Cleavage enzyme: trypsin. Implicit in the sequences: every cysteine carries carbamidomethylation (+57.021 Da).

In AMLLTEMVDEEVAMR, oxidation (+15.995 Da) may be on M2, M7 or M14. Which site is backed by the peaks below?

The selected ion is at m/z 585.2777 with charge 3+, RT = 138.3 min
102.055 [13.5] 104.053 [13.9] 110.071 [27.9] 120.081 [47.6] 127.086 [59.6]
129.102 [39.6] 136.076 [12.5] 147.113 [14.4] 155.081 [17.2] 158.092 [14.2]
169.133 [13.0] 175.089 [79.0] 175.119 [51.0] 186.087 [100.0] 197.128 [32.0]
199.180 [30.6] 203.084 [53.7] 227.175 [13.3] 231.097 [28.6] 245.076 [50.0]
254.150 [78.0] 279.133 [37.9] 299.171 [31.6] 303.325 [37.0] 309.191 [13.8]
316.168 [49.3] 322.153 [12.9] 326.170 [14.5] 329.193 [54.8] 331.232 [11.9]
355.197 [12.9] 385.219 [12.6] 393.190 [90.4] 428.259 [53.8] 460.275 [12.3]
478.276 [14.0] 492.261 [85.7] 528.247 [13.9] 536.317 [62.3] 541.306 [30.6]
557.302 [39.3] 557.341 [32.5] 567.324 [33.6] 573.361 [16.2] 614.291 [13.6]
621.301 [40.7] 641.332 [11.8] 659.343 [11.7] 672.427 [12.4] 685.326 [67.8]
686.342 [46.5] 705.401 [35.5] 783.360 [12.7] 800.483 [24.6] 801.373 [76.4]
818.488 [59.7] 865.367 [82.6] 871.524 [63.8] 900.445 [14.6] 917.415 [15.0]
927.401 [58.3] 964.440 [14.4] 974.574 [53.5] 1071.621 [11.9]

Putting the modification on M14 matches y3 at 393.190, y4 at 492.261 and y7 at 865.367; putting it on M7 does not. Looking at y3 at 393.190, y4 at 492.261 and y7 at 865.367, the match is with M14, not with M2. site: M14 | peptide: AMLLTEMVDEEVAM[Oxidation]R.

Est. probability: 99%
Ions assigned: 102.055 is immonium E, 104.053 is immonium M, 158.092 is y1-NH3, 175.089 is a2, 175.119 is y1, 203.084 is b2, 316.168 is b3, 322.153 is y2, 329.193 is y3-CH4SO, 393.190 is y3, 428.259 is y4-CH4SO, 492.261 is y4, 557.302 is y5-CH4SO, 621.301 is y5, 641.332 is b6-H2O, 659.343 is b6, 686.342 is y6-CH4SO, 801.373 is y7-CH4SO, 865.367 is y7, 900.445 is y8-CH4SO, 964.440 is y8